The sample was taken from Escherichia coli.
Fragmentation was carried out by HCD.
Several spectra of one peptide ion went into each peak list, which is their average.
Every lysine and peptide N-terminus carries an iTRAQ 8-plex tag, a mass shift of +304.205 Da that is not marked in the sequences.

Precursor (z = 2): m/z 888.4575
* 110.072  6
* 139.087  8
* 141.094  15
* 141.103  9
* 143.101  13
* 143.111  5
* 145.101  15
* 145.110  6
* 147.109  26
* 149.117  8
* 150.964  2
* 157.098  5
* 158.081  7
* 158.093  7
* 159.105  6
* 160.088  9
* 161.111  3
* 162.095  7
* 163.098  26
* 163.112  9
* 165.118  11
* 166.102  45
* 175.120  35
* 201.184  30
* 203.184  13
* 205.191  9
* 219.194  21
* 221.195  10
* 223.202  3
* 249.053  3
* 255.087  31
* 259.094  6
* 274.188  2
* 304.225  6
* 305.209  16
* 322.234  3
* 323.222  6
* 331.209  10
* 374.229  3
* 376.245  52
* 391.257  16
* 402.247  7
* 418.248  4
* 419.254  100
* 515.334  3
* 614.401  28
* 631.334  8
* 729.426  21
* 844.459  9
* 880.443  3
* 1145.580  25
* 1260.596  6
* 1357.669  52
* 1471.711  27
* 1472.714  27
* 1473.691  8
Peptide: NPDATEDDVIAGVR
How sure: 0.99
Runners-up: n/a
Backbone bonds with an ion: 11 of 13 | Source protein: Translocation and assembly module subunit TamB (tamB, P39321) | Residues whose order the peaks leave open: A4-E6
What each peak is: 419.254 is b1+; 1357.669 is y13+; 175.120 is y1+; 614.401 is y6+; 1145.580 is y11+; 729.426 is y7+; 305.209 is tag ion; 391.257 is a1+; 331.209 is y3+; 844.459 is y8+; 631.334 is b3+; 402.247 is y4+; 158.093 is y1-NH3+; 1260.596 is y12+; 515.334 is y5+; 274.188 is y2+